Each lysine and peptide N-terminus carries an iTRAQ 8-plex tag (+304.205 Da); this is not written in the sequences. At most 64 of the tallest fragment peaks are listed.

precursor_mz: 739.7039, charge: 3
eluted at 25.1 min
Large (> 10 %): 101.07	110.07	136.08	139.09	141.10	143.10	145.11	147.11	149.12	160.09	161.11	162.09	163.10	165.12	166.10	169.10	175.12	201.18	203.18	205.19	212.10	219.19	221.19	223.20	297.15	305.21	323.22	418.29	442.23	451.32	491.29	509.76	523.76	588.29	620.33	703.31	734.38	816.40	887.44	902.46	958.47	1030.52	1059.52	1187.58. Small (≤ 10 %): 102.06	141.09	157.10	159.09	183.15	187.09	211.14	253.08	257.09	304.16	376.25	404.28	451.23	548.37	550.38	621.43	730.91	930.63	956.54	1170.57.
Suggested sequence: WENPAQQTAALDHFER
Match probability: 0.99
Modified residues: only the fixed ones
Calculated mass: 2216.0917 Da
Mass error: -0.8 ppm
Backbone bonds with an ion: 14 of 15
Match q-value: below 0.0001
Measured neutral mass: 2216.090 Da
Fragment assignments: 101.07 [imm(Q)] | 102.06 [imm(E)] | 110.07 [imm(H)] | 159.09 [imm(W)] | 175.12 [y1+] | 297.15 [internal-PAQ] | 304.16 [y2+] | 305.21 [whole tag] | 451.23 [y3+] | 491.29 [b1+] | 588.29 [y4+] | 620.33 [b2+] | 703.31 [y5+] | 734.38 [b3+] | 816.40 [y6+] | 887.44 [y7+] | 902.46 [b5+] | 958.47 [y8+] | 1030.52 [b6+] | 1059.52 [y9+] | 1170.57 [y10-NH3+] | 1187.58 [y10+]

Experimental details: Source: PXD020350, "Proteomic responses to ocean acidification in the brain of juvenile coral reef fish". Organism(s): Acanthochromis polyacanthus. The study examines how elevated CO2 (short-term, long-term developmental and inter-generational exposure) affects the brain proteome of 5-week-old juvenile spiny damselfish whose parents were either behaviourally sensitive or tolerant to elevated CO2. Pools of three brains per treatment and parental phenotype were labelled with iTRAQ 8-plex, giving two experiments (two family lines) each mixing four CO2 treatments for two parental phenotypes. Proteolytic enzyme: trypsin. Instrument used: Q Exactive HF.